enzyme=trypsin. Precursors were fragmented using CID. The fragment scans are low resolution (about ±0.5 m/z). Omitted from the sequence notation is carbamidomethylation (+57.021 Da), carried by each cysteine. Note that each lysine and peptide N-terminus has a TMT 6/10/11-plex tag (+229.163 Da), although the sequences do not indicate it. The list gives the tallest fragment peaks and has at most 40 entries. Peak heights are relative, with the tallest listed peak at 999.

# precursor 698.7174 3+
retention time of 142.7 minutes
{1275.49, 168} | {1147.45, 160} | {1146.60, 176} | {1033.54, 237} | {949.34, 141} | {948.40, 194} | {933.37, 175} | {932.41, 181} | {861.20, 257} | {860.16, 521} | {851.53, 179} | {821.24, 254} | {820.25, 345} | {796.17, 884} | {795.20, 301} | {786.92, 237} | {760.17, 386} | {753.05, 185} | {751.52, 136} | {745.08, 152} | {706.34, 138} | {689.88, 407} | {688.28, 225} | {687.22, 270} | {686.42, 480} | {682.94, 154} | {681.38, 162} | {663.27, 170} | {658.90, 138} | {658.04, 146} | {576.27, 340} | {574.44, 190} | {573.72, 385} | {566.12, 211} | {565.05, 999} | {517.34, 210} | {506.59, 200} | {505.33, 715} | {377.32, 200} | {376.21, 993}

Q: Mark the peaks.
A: 376.21 is y1, 505.33 is y2, 576.27 is y3, 948.40 is y6, 932.41 is b6, 1033.54 is b7, 517.34 is b7(2+), 1146.60 is b8, 573.72 is b8(2+), 760.17 is b11(2+), 795.20 is b12(2+), 860.16 is b13(2+), 565.05 is b8-H2O(2+), 686.42 is b10-H2O(2+), 820.25 is y5 or y12(2+), 377.32 is y1+i, 949.34 is y6+i, 1147.45 is b8+i

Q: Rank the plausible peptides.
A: {"ILEEFATLQDEAEK": "confident, 99%"}